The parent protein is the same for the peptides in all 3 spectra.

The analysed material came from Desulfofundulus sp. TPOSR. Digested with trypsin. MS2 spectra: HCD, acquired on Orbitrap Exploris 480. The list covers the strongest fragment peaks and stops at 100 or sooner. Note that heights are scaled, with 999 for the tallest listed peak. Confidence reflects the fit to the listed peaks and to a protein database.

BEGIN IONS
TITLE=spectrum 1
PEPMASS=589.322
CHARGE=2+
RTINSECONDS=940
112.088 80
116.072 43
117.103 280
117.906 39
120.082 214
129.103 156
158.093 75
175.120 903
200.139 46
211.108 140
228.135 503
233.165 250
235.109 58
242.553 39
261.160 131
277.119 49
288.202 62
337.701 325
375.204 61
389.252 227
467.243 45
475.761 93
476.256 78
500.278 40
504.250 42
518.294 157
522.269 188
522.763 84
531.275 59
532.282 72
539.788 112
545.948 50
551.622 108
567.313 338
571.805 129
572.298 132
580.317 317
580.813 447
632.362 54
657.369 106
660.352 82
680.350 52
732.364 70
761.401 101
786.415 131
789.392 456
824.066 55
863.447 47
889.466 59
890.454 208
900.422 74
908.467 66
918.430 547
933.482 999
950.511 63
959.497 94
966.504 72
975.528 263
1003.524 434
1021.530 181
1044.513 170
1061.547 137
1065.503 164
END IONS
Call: VQFERETLR (secure)
Fragment matches: 112.088 -> R-17 immonium, 120.082 -> F immonium, 158.093 -> y1-17, 175.120 -> y1, 200.139 -> a2, 211.108 -> b2-17, 228.135 -> b2, 277.119 -> internal FE, 288.202 -> y2, 337.701 -> y5^2, 375.204 -> b3, 389.252 -> y3, 467.243 -> y7-17^2, 475.761 -> y7^2, 500.278 -> y4-18, 504.250 -> b4, 518.294 -> y4, 531.275 -> y8-17^2, 539.788 -> y8^2, 580.317 -> prec-18^2, 580.813 -> prec-17^2, 657.369 -> y5-17, 660.352 -> b5, 761.401 -> a6, 786.415 -> y6-17, 789.392 -> b6, 933.482 -> y7-17, 950.511 -> y7, 975.528 -> a8, 1003.524 -> b8, 1061.547 -> y8-17

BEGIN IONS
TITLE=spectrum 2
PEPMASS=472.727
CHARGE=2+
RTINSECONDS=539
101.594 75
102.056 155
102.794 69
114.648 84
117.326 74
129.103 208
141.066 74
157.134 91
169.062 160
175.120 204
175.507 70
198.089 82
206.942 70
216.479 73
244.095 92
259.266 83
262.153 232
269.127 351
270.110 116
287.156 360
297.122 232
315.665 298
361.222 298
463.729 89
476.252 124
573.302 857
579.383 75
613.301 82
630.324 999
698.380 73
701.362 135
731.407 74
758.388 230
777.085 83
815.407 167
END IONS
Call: EGGAGPDVSR (secure)
Fragment matches: 102.056 -> a1, 169.062 -> b2-18, 175.120 -> y1, 244.095 -> b3, 262.153 -> y2, 270.110 -> internal GPD, 287.156 -> y5^2, 297.122 -> b4-18, 315.665 -> y6^2, 361.222 -> y3, 463.729 -> prec-18^2, 476.252 -> y4, 573.302 -> y5, 613.301 -> y6-17, 630.324 -> y6, 701.362 -> y7, 758.388 -> y8, 815.407 -> y9

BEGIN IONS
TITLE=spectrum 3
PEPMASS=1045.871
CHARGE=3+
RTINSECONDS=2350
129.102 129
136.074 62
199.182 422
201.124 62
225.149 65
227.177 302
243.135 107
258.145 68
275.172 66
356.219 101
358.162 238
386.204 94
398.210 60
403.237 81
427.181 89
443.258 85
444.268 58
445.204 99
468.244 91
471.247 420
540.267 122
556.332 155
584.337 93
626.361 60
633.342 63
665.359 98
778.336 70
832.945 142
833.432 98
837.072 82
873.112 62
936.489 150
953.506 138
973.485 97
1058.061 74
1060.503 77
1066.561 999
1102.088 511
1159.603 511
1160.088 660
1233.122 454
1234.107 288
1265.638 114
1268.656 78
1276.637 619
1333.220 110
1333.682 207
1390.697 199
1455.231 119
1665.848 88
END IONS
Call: LLEDLSFDAPELQGQTITIDRDYVQQK (secure)
Fragment matches: 129.102 -> y1-18, 136.074 -> Y immonium, 199.182 -> a2, 201.124 -> internal LS, 227.177 -> b2, 243.135 -> y4-17^2, 258.145 -> y2-17, 275.172 -> y2, 356.219 -> b3, 358.162 -> internal LED, 386.204 -> y3-17, 403.237 -> y3, 468.244 -> internal PELQ, 471.247 -> b4, 556.332 -> a5, 584.337 -> b5, 665.359 -> y5, 832.945 -> y14^2, 936.489 -> y7, 953.506 -> y16^2, 1058.061 -> y18-17^2, 1066.561 -> y18^2, 1102.088 -> y19^2, 1159.603 -> y20^2, 1233.122 -> y21^2, 1265.638 -> y10, 1276.637 -> y22^2, 1390.697 -> y24^2, 1455.231 -> y25^2

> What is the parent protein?
ATP-dependent protease ATPase subunit HslU (hslU, A0A1M6EY39, Desulfofundulus thermosubterraneus).

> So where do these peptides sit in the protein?
VQFERETLR (177-185), EGGAGPDVSR (291-300), LLEDLSFDAPELQGQTITIDRDYVQQK (428-454).

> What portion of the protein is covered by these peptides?
The coverage comes to 46 of 469 residues, or 10%.